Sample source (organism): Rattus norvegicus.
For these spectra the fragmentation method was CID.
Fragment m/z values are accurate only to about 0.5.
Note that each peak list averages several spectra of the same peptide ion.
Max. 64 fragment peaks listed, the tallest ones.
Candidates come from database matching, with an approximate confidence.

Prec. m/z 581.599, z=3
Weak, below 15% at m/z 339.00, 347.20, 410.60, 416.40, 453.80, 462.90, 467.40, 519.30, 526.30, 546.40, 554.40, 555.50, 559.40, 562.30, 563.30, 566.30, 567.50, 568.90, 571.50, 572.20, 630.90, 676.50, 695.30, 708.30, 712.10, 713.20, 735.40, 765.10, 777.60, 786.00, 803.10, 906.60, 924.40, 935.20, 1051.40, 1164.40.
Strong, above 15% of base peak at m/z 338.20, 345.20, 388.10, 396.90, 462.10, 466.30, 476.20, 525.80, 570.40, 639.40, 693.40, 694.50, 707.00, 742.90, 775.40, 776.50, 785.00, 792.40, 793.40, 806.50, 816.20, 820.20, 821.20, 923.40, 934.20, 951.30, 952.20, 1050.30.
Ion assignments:
y2	338.20
y3	466.30
y5	693.40
y5++	347.20
y6	792.40
y6++	396.90
y7	923.40
y7++	462.10
b5	707.00
b6	820.20
b6++	410.60
b7	951.30
b7++	476.20
b8	1050.30
b8++	525.80
b9	1164.40
b10++	639.40
b12++	785.00
y4-NH3	562.30
y3 iso1	467.40
y5 iso1	694.50
y6 iso1	793.40
b6 iso1	821.20
y7 iso1	924.40
b7 iso1	952.20
b8 iso1	1051.40
ID: WDMC(+57.02)NLMVNLQYR
Posterior probability: 0.99
Formula: C75H115N21O21S3; Matched intensity: 66%; Backbone bonds with an ion: 8 of 12; Order not shown by the fragments: W1-N5